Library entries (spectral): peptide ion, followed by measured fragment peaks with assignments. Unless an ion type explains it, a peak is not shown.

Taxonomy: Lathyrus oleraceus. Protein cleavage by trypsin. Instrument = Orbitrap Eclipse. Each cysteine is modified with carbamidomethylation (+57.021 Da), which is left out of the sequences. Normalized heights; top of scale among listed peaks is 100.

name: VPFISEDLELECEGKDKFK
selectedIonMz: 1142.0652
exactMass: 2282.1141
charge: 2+
mz: [120.081, 129.102, 169.133, 197.128, 217.133, 245.128, 294.181, 332.109, 344.197, 358.213, 422.277, 429.286, 445.246, 457.282, 537.303, 544.313, 574.285, 673.351, 689.314, 722.419, 788.382, 851.461, 901.464, 931.440, 961.965, 970.471, 994.465, 1011.492, 1030.508, 1060.504, 1084.024, 1092.523, 1122.523, 1133.558, 1253.618, 1254.620, 1365.649, 1382.659, 1383.661, 1495.740, 1610.767, 1826.842]
rel: [31, 12, 39, 40, 35, 62, 20, 9, 100, 49, 27, 34, 10, 33, 22, 11, 9, 9, 25, 39, 38, 12, 11, 15, 8, 11, 9, 39, 18, 11, 36, 9, 10, 73, 40, 47, 11, 29, 41, 21, 15, 17]
ann: ["immonium F", "y(1)-H2O", "a(2)", "b(2)", "int(PF-CO)", "int(PF)", "y(2)", "int(SED)", "b(3)", "int(PFI)", "y(3)", "a(4)", "int(PFIS)", "b(4)", "y(4)", "b(5)", "int(PFISE)", "b(6)", "int(PFISED)", "y(6)", "b(7)", "y(7)", "b(8)", "b(16)^2", "y(16)-NH3^2", "y(16)^2", "y(8)-NH3", "y(8)", "b(9)", "b(18)-NH3^2", "y(18)-NH3^2", "y(18)^2", "y(9)-H2O", "precursor-NH3^2", "y(10)", "b(11)-H2O", "y(11)-NH3", "y(11)", "y(11)+i", "y(12)", "y(13)", "y(15)"]
How sure: almost certain, 99%

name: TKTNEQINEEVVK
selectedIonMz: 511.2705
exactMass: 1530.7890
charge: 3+
mz: [102.054, 129.102, 130.086, 147.113, 216.098, 226.082, 230.150, 244.093, 246.181, 259.092, 278.640, 287.646, 331.198, 340.151, 343.163, 345.141, 345.250, 351.676, 358.161, 373.136, 445.242, 470.758, 472.205, 474.293, 556.273, 557.262, 574.285, 603.336, 684.335, 685.318, 700.354, 702.344, 707.363, 717.379, 813.440, 815.424, 830.464]
rel: [5, 40, 9, 17, 9, 5, 14, 17, 21, 4, 4, 14, 9, 4, 5, 10, 13, 7, 5, 24, 7, 4, 21, 17, 8, 6, 15, 26, 14, 20, 17, 34, 4, 100, 5, 4, 38]
ann: ["immonium E", "y(1)-H2O", "y(1)-NH3", "y(1)", "int(TN)", "int(NE-H2O)", "b(2)", "int(NE)", "y(2)", "int(EE)", "b(5)-H2O^2", "b(5)^2", "b(3)", "int(EEV-H2O)", "b(6)-NH3^2", "int(TNE)", "y(3)", "b(6)^2", "int(EEV)", "int(NEE)", "b(4)", "y(8)-H2O^2", "int(NEEV)", "y(4)", "b(5)-H2O", "b(5)-NH3", "b(5)", "y(5)", "b(6)-H2O", "b(6)-NH3", "y(6)-NH3", "b(6)", "y(12)-NH3^2", "y(6)", "y(7)-NH3", "b(7)", "y(7)"]
How sure: almost certain, 99%

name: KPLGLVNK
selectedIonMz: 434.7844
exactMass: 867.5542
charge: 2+
mz: [84.081, 86.096, 101.107, 129.102, 130.086, 147.113, 226.155, 244.130, 261.156, 268.165, 360.224, 370.737, 381.250, 480.318, 509.345, 530.329, 608.412, 643.414, 740.464]
rel: [100, 23, 3, 77, 47, 49, 4, 4, 10, 8, 4, 5, 12, 6, 4, 11, 4, 9, 21]
ann: ["immonium K-NH3", "immonium L/I", "a(1)", "y(1)-H2O", "y(1)-NH3", "y(1)", "b(2)", "y(2)-NH3", "y(2)", "int(PLG)", "y(3)", "y(7)^2", "int(PLGL)", "int(PLGLV)", "b(5)", "y(5)", "b(6)", "y(6)", "y(7)"]
How sure: almost certain, 99%

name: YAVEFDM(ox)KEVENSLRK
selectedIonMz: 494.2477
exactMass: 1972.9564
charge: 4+
mz: [120.081, 129.102, 136.075, 143.118, 171.113, 201.124, 207.113, 229.119, 235.108, 276.138, 303.214, 416.299, 417.225, 487.768, 503.331, 504.591, 551.816, 593.334, 600.343, 617.374, 625.334, 650.849, 682.847, 724.383, 729.392, 746.417, 747.863, 756.382, 788.903, 811.898, 820.902, 845.485, 956.518, 974.527, 1102.621]
rel: [16, 9, 100, 23, 6, 22, 46, 13, 18, 3, 3, 5, 5, 4, 11, 5, 6, 11, 5, 21, 16, 10, 14, 23, 4, 23, 7, 32, 22, 14, 26, 18, 4, 20, 6]
ann: ["immonium F", "y(1)-H2O", "immonium Y", "int(AV-CO)", "int(AV)", "int(SL)", "a(2)", "int(VE)", "b(2)", "int(M(ox)K)", "y(2)", "y(3)", "y(10)^3", "y(8)^2", "y(4)", "y(12)^3", "y(9)^2", "y(10)-CH4SO^2", "y(5)-NH3", "y(5)", "y(10)^2", "y(11)-CH4SO^2", "y(11)^2", "y(12)-CH4SO^2", "y(6)-NH3", "y(6)", "y(12)-NH3^2", "y(12)^2", "y(13)-CH4SO^2", "y(13)-H2O^2", "y(13)^2", "y(7)", "y(8)-H2O", "y(8)", "y(9)"]
How sure: almost certain, 99%

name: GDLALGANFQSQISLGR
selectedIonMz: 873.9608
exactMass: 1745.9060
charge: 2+
mz: [120.080, 157.133, 175.119, 185.128, 201.123, 232.140, 242.149, 258.144, 286.139, 300.155, 329.182, 339.166, 345.224, 357.177, 390.177, 432.257, 442.266, 470.261, 545.341, 570.326, 580.308, 598.320, 673.397, 760.430, 842.396, 859.432, 864.954, 870.476, 871.459, 888.489, 1035.557, 1132.573, 1149.600, 1203.620, 1220.636, 1260.631, 1277.658, 1373.708, 1390.740, 1461.777]
rel: [2, 4, 4, 4, 2, 10, 2, 5, 24, 2, 6, 4, 5, 26, 2, 21, 5, 4, 9, 2, 2, 3, 6, 24, 2, 2, 2, 2, 4, 23, 27, 3, 39, 1, 23, 7, 100, 2, 26, 5]
ann: ["immonium F", "int(LA-CO)", "y(1)", "int(LA)", "int(IS)", "y(2)", "int(QI)", "a(3)", "b(3)", "int(DLA)", "a(4)", "b(4)-H2O", "y(3)", "b(4)", "int(NFQ)", "y(4)", "a(5)", "b(5)", "y(5)", "a(7)", "b(7)-H2O", "b(7)", "y(6)", "y(7)", "b(9)-NH3", "b(9)", "precursor-H2O^2", "y(8)-H2O", "y(8)-NH3", "y(8)", "y(9)", "y(10)-NH3", "y(10)", "y(11)-NH3", "y(11)", "y(12)-NH3", "y(12)", "y(13)-NH3", "y(13)", "y(14)"]
How sure: almost certain, 99%